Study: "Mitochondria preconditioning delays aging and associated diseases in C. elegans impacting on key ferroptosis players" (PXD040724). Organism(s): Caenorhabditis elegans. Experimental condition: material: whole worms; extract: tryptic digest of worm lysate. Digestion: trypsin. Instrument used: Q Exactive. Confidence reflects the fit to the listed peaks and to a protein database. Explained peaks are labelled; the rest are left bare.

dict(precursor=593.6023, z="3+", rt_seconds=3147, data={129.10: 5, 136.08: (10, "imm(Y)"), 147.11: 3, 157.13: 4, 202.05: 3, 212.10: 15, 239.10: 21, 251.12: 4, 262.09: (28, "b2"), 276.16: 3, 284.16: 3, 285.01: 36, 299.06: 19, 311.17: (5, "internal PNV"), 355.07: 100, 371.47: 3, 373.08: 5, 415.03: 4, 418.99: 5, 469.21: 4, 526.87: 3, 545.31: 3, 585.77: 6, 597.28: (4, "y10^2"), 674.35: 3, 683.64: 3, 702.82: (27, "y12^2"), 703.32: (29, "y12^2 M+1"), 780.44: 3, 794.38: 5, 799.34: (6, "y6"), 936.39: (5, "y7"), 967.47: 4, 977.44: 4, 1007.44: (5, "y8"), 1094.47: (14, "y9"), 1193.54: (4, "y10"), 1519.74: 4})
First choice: TC[+57.0215]IPNVSAHEAC[+57.0215]TYR
Posterior probability: 0.99
Elemental formula: C73H115N23O25S2; Calculated monoisotopic mass: 1777.7876 Da; Share of listed intensity explained: 33%; Cleavages seen: 7 of 14; Protein match: PAN domain protein (noah-2, Q9XUE5); Protein positions: 111-125; Precursor neutral mass: 1777.785 Da